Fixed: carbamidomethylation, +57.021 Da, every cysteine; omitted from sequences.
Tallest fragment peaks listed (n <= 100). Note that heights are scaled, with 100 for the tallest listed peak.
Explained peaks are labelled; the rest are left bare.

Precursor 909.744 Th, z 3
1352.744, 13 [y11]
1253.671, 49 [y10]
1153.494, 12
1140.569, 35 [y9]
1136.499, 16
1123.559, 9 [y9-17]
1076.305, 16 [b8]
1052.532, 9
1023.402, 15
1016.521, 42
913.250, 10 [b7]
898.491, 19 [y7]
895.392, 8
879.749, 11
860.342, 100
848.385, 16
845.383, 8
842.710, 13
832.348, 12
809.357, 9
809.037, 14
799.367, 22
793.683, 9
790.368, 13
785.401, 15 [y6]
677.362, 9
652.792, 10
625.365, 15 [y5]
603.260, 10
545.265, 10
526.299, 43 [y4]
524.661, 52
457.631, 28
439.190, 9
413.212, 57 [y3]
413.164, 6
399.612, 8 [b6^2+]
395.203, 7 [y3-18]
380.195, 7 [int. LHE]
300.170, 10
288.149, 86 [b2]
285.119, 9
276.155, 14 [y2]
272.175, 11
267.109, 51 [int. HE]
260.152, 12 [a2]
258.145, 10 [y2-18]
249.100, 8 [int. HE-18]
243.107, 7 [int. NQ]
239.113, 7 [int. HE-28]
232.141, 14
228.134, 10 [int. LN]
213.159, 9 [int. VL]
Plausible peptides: {"RMPCAEDYLSVVLNQLCVLHEK + an iron(III) ion in place of three protons (+52.911 Da) (site open)": 0.90}
Protein match: Albumin (ALB, P02768)
Position in protein: 469-490

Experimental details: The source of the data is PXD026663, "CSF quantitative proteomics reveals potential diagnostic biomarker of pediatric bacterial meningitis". The sample was sourced from Homo sapiens. Conditions of this sample: material: cerebrospinal fluid. Proteolysis: trypsin. Acquisition was done on Q Exactive. These are deconvoluted peaks, so an ion of higher charge, the precursor included, can appear at its 1+ m/z.